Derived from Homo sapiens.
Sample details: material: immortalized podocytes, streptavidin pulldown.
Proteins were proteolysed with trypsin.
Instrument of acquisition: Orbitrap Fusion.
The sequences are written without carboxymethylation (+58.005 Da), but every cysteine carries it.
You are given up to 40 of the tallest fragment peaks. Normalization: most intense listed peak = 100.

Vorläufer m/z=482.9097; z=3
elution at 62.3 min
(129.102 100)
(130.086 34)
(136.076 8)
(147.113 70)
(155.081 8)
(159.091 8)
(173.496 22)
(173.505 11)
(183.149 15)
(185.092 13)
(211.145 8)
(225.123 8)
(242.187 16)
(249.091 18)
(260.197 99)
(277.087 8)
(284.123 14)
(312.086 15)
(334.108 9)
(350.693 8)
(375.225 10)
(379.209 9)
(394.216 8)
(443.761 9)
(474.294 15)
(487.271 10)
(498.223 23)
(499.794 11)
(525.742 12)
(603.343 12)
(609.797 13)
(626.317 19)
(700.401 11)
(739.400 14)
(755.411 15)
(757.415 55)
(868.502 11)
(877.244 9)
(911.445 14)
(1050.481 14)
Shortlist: {"M[Oxidation]EGDLKGPEVDIK": "secure, 99%"}
Modifications: oxidation on M1
Precursor error: +0.1 ppm
Share of listed intensity explained: 72%
Backbone bonds with an ion: 10 of 12
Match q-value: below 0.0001
Residues the ladder does not order: M1-E2, L5-K6
Ion assignments:
(129.102 100) [y1-H2O+]
(130.086 34) [y1-NH3+]
(136.076 8) [?]
(147.113 70) [y1+]
(155.081 8) [internal-GP]
(159.091 8) [?]
(173.496 22) [?]
(173.505 11) [?]
(183.149 15) [?]
(185.092 13) [?]
(211.145 8) [?]
(225.123 8) [?]
(242.187 16) [y2-H2O+]
(249.091 18) [a2+]
(260.197 99) [y2+]
(277.087 8) [b2+]
(284.123 14) [internal-GPE]
(312.086 15) [?]
(334.108 9) [b3+]
(350.693 8) [y6++]
(375.225 10) [y3+]
(379.209 9) [y7++]
(394.216 8) [?]
(443.761 9) [?]
(474.294 15) [y4+]
(487.271 10) [?]
(498.223 23) [b5-CH4SO+]
(499.794 11) [y9++]
(525.742 12) [?]
(603.343 12) [y5+]
(609.797 13) [?]
(626.317 19) [b6-CH4SO+]
(700.401 11) [y6+]
(739.400 14) [y7-H2O+]
(755.411 15) [?]
(757.415 55) [y7+]
(868.502 11) [?]
(877.244 9) [?]
(911.445 14) [?]
(1050.481 14) [?]